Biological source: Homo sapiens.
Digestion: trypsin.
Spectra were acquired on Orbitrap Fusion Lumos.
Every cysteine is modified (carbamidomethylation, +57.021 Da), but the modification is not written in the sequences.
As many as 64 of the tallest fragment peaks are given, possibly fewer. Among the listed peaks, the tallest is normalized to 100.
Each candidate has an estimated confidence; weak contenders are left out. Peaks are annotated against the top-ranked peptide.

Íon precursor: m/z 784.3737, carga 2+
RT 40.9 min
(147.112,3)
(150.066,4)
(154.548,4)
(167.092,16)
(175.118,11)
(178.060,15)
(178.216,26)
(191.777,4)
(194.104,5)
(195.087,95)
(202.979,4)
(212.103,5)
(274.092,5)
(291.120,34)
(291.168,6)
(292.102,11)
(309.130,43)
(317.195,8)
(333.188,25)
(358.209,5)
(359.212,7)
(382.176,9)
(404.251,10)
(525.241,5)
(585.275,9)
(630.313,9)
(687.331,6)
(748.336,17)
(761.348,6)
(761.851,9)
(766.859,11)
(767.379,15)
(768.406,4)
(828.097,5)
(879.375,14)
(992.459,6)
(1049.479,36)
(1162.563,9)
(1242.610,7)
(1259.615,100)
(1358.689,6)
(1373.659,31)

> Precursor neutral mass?
With 1.00728 as the proton mass, (m/z − 1.00728) × 2 = 1566.733 Da.

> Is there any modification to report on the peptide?
No.

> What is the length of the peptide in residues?
A total of 14 residues.

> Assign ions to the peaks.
{"175.118": "y1", "333.188": "y3", "585.275": "y5", "748.336": "y6", "879.375": "y7", "992.459": "y8", "1049.479": "y9", "525.241": "y9^2", "1162.563": "y10", "1259.615": "y11", "630.313": "y11^2", "1373.659": "y12", "687.331": "y12^2", "195.087": "b2", "309.130": "b3", "291.120": "b3-H2O", "292.102": "b3-NH3", "167.092": "a2", "212.103": "NP internal"}

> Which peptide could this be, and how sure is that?
#1 GHNPLGLMYHDASR | 0.99

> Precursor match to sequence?
Referenced to the computed m/z of 784.3753, the error is -2.1 ppm.